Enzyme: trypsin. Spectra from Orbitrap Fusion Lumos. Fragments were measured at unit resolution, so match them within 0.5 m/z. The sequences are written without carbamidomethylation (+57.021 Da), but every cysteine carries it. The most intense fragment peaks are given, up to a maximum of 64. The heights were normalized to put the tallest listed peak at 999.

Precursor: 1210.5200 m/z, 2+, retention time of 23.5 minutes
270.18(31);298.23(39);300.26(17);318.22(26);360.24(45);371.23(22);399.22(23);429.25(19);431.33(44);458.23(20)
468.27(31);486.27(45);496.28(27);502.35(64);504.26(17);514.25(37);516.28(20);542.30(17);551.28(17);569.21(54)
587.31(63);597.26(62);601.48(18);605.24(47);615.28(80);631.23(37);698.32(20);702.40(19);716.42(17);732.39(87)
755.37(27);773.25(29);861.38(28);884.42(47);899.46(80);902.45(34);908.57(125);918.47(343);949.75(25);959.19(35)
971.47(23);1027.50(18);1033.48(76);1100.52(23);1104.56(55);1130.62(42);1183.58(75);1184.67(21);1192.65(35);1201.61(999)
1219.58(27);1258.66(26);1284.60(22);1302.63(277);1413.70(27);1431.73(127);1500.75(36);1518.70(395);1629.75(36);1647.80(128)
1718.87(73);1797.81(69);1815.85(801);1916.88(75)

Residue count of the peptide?
24 residues.

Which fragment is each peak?
360.24 -> y3; 431.33 -> y4; 502.35 -> y5; 631.23 -> y6; 732.39 -> y7; 861.38 -> y8; 918.47 -> y9; 1033.48 -> y10; 1104.56 -> y11; 1302.63 -> y13; 1431.73 -> y14; 1518.70 -> y15; 1647.80 -> y16; 1718.87 -> y17; 1815.85 -> y18; 908.57 -> y18++; 1916.88 -> y19; 959.19 -> y19++; 504.26 -> b5; 605.24 -> b6; 702.40 -> b7; 773.25 -> b8; 902.45 -> b9; 1219.58 -> b12; 1183.58 -> y12-H2O; 1284.60 -> y13-H2O; 1413.70 -> y14-H2O; 1500.75 -> y15-H2O; 1629.75 -> y16-H2O; 1797.81 -> y18-H2O; 899.46 -> y18-H2O++; 270.18 -> b3-H2O; 486.27 -> b5-H2O; 587.31 -> b6-H2O; 755.37 -> b8-H2O; 884.42 -> b9-H2O; 971.47 -> b10-H2O; 1100.52 -> b11-H2O; 1184.67 -> y12-H2O isotope

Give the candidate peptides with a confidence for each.
ASESETPAESETPADGETEAAGQR
ID confidence: 99%

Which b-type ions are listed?
b5, b6, b7, b8, b9 and b12.

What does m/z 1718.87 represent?
Peak m/z 1718.87 -> y17: the last 17 residues (AESETPADGETEAAGQR), charge 1+.